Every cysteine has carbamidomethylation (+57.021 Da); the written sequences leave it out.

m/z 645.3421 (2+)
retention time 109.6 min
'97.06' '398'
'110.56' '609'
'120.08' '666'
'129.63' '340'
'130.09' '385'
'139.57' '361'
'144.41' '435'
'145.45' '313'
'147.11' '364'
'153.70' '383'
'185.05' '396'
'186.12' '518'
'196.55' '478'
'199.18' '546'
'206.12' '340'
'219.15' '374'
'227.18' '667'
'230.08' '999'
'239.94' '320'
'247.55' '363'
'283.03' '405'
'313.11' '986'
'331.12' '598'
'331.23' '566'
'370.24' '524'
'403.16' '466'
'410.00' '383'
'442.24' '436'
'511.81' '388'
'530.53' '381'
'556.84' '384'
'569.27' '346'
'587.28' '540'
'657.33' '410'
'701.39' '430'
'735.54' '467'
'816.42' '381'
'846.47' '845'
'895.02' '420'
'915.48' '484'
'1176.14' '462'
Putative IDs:
* DNTIECIIAIK | 99%
Formula: C55H96N14O19S; Calculated mass: 1288.6697 Da; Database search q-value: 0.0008; Stretches of unproven order: D1-N2, E5-I8, A9-I10
Peak assignments: 130.09 y1-NH3 | 147.11 y1 | 230.08 b2 | 313.11 b3-H2O | 331.12 b3 | 331.23 y3 | 403.16 int. IEC | 846.47 y7

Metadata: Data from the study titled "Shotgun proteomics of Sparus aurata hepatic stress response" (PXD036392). The sample analysed here came from Sparus aurata. Sample details: material: liver; trial: net handling; time: 45 days. Digestion protease: trypsin. Analysis was carried out on Q Exactive.